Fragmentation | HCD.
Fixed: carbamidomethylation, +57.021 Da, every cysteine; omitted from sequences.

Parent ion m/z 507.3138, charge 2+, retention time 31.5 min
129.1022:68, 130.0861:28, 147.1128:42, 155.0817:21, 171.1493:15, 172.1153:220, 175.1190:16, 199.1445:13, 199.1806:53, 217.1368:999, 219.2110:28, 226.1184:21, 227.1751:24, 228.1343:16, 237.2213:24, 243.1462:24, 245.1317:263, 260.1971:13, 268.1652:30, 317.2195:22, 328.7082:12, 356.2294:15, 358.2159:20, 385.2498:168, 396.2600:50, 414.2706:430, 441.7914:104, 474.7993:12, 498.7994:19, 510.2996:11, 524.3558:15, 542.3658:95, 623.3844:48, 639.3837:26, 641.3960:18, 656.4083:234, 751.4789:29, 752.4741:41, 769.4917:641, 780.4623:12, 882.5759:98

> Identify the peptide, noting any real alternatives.
MILNKPGLK
How sure: very strong

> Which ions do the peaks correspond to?
147.1128 y1
260.1971 y2
317.2195 y3
414.2706 y4
542.3658 y5
656.4083 y6
328.7082 y6++
769.4917 y7
385.2498 y7++
882.5759 y8
441.7914 y8++
245.1317 b2
358.2159 b3
129.1022 y1-H2O
130.0861 y1-NH3
396.2600 y4-H2O
639.3837 y6-NH3
217.1368 a2
498.7994 parent-NH3++
155.0817 int PG
199.1806 int IL-CO
227.1751 int IL
228.1343 int LN
243.1462 int NK
268.1652 int PGL
356.2294 int LNK